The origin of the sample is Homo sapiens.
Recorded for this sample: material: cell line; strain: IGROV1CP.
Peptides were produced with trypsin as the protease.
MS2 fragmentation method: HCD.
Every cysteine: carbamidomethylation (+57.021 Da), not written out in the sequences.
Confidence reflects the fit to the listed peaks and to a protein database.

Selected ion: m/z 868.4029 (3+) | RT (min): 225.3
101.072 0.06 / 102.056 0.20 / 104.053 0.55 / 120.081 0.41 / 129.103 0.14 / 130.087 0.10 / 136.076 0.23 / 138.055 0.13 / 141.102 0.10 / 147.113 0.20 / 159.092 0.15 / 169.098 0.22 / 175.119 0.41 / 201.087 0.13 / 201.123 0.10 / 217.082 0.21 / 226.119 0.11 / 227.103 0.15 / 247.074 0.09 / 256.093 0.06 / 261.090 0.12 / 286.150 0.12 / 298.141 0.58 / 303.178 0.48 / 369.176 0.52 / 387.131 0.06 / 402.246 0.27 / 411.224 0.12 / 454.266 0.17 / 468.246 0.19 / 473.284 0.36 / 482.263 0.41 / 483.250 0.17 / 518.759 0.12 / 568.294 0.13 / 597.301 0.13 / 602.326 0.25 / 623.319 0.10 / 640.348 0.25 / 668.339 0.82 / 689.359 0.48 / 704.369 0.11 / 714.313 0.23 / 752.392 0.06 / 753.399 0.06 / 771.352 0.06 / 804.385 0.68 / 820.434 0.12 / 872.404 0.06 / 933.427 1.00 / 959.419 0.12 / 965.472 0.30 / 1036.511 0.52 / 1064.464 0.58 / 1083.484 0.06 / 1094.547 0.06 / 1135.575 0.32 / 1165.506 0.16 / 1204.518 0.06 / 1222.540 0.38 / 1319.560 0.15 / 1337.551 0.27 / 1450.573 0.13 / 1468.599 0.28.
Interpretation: APEALWPAEAVMDGTMEDSEAVQR
Certainty: almost certain, 99%
Formula: C110H171N29O40S2; Intensity explained: 81%; Backbone bonds with an ion: 20 of 23; Precursor neutral mass: 2602.187 Da; Stretches of unproven order: A1-P2, P7-E9
Peaks accounted for:
ion	m/z
imm. Q	101.072
imm. E	102.056
imm. M	104.053
a2	141.102
imm. W	159.092
b2	169.098
y1	175.119
internal EA	201.087
internal SE	217.082
internal PE	227.103
internal MD	247.074
internal ME	261.090
y2-NH3	286.150
b3	298.141
y2	303.178
b4	369.176
y3	402.246
internal PEAL	411.224
a5	454.266
internal PAEAV	468.246
y4	473.284
b5	482.263
internal PEALW	597.301
y5	602.326
a6	640.348
b6	668.339
y6	689.359
y7	804.385
y8	933.427
y18-H2O 2+	959.419
b9	965.472
b10	1036.511
y9	1064.464
b11	1135.575
y10	1165.506
y11-H2O	1204.518
y11	1222.540
y12-H2O	1319.560
y12	1337.551
y13-H2O	1450.573
y13	1468.599